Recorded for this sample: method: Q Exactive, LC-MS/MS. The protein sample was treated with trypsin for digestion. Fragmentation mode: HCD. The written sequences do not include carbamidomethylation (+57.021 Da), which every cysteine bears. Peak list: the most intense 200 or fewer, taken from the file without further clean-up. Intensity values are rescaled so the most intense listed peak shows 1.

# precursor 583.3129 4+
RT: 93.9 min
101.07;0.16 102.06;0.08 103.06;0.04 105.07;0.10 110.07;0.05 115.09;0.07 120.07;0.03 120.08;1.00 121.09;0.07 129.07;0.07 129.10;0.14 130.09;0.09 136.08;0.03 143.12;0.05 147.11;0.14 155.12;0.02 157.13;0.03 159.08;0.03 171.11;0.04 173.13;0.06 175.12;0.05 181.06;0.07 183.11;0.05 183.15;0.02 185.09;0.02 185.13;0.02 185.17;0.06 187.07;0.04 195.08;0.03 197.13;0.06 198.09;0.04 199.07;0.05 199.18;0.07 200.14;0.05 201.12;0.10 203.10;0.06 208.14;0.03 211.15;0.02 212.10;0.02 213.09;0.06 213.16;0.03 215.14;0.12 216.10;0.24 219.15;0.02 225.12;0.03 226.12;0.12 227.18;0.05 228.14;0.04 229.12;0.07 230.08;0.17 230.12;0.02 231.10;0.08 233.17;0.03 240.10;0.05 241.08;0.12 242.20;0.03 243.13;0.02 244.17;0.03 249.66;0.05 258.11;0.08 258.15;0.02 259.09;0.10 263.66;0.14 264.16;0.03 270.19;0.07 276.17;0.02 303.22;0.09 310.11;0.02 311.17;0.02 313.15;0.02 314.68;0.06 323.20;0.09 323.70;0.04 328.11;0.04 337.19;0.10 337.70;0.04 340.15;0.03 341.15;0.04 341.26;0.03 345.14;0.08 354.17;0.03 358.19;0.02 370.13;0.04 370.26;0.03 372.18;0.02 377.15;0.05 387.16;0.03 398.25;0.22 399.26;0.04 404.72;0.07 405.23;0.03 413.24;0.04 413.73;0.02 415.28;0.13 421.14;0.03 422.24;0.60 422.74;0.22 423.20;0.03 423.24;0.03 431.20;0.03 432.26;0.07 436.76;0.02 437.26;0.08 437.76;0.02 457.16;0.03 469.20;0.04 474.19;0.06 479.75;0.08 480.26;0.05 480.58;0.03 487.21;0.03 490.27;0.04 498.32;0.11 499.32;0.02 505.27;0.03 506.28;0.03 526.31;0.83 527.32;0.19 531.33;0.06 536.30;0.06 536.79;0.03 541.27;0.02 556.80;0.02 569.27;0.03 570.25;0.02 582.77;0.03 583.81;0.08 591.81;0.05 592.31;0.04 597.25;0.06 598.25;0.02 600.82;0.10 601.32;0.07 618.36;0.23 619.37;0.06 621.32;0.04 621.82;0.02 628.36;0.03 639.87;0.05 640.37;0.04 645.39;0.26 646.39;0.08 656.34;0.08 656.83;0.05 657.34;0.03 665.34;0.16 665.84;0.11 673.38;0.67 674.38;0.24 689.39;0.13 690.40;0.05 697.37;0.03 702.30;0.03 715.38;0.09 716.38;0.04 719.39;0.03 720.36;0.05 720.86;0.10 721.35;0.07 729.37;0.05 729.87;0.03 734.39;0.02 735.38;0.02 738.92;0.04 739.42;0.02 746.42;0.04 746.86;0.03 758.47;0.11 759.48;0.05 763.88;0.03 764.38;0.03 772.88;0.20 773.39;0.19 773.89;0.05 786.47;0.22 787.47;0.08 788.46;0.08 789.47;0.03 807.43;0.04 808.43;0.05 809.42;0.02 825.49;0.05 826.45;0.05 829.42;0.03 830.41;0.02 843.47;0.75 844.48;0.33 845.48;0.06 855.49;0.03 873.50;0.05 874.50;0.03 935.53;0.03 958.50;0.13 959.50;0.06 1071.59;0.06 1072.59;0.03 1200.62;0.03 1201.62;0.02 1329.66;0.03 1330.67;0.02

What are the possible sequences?
RIQQFLSQEELDPQSVERK, 0.99

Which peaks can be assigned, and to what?
120.08 = immonium F, 526.31 = b4, 843.47 = y7, 673.38 = b5, 422.24 = y7^2, 844.48 = y7 isotope, 645.39 = a5, 674.38 = b5 isotope, 216.10 = internal SQ, 618.36 = y5, 398.25 = b3, 422.74 = y7^2 isotope, 786.47 = b6, 772.88 = y13^2, 773.39 = y13^2 isotope, 527.32 = b4 isotope, 665.34 = y11^2, 101.07 = immonium Q, 147.11 = y1, 129.10 = y1-H2O, 263.66 = b4^2, 958.50 = y8, 215.14 = internal EL-CO, 226.12 = internal PQ, 241.08 = internal EE-H2O, 665.84 = y11^2 isotope, 758.47 = a6, 498.32 = a4, 259.09 = internal EE, 337.19 = b5^2, 720.86 = y12-NH3^2, 201.12 = internal LS, 600.82 = y10^2, 303.22 = y2, 130.09 = y1-NH3, 102.06 = immonium E, 258.11 = internal QE, 656.34 = y11-H2O^2, 646.39 = a5 isotope, 231.10 = internal EE-CO, 437.26 = b7^2, 345.14 = internal SQE, 479.75 = y8^2, 787.47 = b6 isotope, 721.35 = y12-NH3^2 isotope, 229.12 = internal LD, 270.19 = b2, 121.09 = immonium F isotope, 432.26 = y3, 601.32 = y10^2 isotope, 536.30 = y9^2, 173.13 = internal LS-CO, 531.33 = y4, 619.37 = y5 isotope, 845.48 = y7 2nd isotope, 474.19 = internal SQEE, 1071.59 = y9, 959.50 = y8 isotope, 213.09 = internal DP, 240.10 = internal QE-H2O, 729.37 = y12^2, 656.83 = y11-NH3^2, 826.45 = y7-NH3, 873.50 = b7, 720.36 = y12-H2O^2, 591.81 = y10-H2O^2, 480.26 = y8^2 isotope, 773.89 = y13^2 2nd isotope, 759.48 = a6 isotope, 183.11 = internal LS-H2O, 746.42 = y6, 413.24 = y7-H2O^2, 399.26 = b3 isotope, 592.31 = y10-H2O^2 isotope, 337.70 = b5^2 isotope, 621.32 = b10-H2O^2, 198.09 = internal SQ-H2O, 341.15 = internal DPQ, 829.42 = y14^2, 536.79 = y9^2 isotope, 354.17 = internal EEL-H2O, 1072.59 = y9 isotope, 264.16 = b4^2 isotope, 225.12 = internal EL-H2O, 855.49 = b7-H2O, 1200.62 = y10, 764.38 = y13-H2O^2 isotope, 697.37 = internal PQSVER, 729.87 = y12^2 isotope, 874.50 = b7 isotope, 242.20 = a2, 763.88 = y13-H2O^2, 487.21 = internal EELD, 370.26 = a3, 387.16 = internal QEE, 243.13 = internal EL, 372.18 = internal EEL, 230.12 = internal QE-CO, 1201.62 = y10 isotope, 499.32 = a4 isotope, 185.09 = internal DP-CO, 556.80 = b9-H2O^2, 437.76 = b7^2 isotope, 621.82 = b10-H2O^2 isotope, 313.15 = internal PQS, 735.38 = b12-H2O^2